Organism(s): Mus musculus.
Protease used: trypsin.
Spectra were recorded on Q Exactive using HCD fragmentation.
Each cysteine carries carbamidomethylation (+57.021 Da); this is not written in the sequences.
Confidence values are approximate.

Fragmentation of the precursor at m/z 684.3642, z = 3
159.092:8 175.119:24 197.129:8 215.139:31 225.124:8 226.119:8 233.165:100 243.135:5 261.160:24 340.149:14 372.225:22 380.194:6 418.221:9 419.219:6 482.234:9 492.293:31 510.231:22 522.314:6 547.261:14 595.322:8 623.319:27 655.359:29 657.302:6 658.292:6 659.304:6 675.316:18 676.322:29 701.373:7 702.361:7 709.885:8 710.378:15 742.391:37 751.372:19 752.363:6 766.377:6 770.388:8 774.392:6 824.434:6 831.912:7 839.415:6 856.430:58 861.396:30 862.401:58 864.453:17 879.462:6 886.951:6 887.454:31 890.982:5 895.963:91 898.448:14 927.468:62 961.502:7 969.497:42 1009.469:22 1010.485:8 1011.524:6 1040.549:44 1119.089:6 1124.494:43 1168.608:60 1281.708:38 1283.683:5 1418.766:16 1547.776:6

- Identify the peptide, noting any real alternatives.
  LFGSVEHLQLANSYGLFR
Probability correct: 0.99

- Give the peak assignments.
  233.165 (a(2)); 895.963 (y(16)^2+); 927.468 (y(8)); 1168.608 (y(10)); 856.430 (y(7)); 1040.549 (y(9)); 969.497 (y(17)^2+); 1281.708 (y(11)); 742.391 (y(6)); 887.454 (y(16)-17^2+); 492.293 (y(4)); 655.359 (y(5)); 175.119 (y(1)); 261.160 (b(2)); 1418.766 (y(12)); 709.885 (y(12)^2+); 770.388 (b(7)); 701.373 (y(12)-17^2+); 774.392 (y(13)^2+); 1547.776 (y(13)); 839.415 (y(7)-17); 752.363 (b(7)-18); 1011.524 (b(9)); 380.194 (EHL internal); 886.951 (y(16)-18^2+)
Likely co-fragmented peptide: ELDFWQEGWR, 2+, precursor 683.32. Ions: 243.135 (b(2)); 418.221 (y(3)); 547.261 (y(4)); 675.316 (y(5)); 861.396 (y(6))